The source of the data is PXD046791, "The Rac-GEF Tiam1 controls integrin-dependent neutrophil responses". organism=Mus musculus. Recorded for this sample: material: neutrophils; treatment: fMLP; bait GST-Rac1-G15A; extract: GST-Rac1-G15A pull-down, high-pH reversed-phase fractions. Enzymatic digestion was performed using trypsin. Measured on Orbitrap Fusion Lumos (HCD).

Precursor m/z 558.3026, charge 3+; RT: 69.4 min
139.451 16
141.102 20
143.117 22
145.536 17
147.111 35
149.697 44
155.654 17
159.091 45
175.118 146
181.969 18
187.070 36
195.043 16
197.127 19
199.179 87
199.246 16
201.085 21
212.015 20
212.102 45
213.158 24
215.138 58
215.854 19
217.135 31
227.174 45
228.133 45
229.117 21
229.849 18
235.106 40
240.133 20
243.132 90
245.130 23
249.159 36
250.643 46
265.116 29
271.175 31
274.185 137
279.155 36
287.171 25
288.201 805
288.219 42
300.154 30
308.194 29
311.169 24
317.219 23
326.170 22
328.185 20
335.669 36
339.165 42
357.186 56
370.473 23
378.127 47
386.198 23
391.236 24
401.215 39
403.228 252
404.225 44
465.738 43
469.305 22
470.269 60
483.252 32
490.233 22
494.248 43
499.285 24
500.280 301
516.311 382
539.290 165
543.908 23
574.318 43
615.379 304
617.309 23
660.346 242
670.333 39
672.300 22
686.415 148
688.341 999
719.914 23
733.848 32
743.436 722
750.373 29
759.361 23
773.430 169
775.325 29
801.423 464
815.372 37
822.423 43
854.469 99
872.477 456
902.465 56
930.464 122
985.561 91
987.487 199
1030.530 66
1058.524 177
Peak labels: 688.34 b6, 288.20 y2, 743.44 y7, 801.42 b7, 872.48 y8, 516.31 y4, 615.38 y5, 403.23 y3, 660.35 a6, 987.49 b9, 1058.52 b10, 773.43 a7, 539.29 b5-H2O, 686.42 y6, 175.12 y1, 930.46 b8, 854.47 y8-H2O, 985.56 y9, 243.13 internal-EI, 1030.53 a10, 470.27 b4, 215.14 internal-EI-CO, 902.47 a8, 357.19 b3, 228.13 internal-GAV, 465.74 b8²⁺, 494.25 b9²⁺, 401.22 b7²⁺, 670.33 b6-H2O, 279.16 b5²⁺, 335.67 b6-H2O²⁺, 187.07 internal-EG, 271.18 y2-NH3, 217.14 internal-ML-CO, 300.15 internal-LEG, 308.19 y5²⁺, 499.29 y4-NH3, 213.16 internal-VL, 245.13 internal-ML, 386.20 y3-NH3, 201.09 internal-AE, 229.12 internal-LD, 328.19 internal-VLD
Top candidate: RAEISMLEGAVLDIR (high)
Calculated monoisotopic mass: 1671.8978 Da
Precursor error: -7.1 ppm
Explained intensity: 79%
Bonds covered: 12 of 14
Protein match: Glutathione S-transferase class-mu 26 kDa isozyme (P08515)
Protein positions: 89-103
Taxon: Schistosoma japonicum
Specificity: one end was not made by the enzyme